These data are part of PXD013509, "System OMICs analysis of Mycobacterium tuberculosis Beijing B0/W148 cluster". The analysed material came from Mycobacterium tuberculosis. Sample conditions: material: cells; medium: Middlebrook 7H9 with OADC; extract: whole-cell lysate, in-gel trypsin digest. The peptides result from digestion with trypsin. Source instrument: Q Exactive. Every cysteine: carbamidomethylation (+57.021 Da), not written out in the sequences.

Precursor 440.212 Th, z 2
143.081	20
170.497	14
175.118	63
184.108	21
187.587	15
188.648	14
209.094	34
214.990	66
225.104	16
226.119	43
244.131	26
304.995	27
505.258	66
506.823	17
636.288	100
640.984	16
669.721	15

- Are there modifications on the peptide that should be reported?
  No modification to report.

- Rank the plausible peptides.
  DKMAMQR
Assignment confidence: fairly confident

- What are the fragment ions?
  y5 at 636.288 | y4 at 505.258 | y1 at 175.118 | b2-H2O at 226.119 | b2 at 244.131

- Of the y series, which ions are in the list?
  y1, y4 and y5.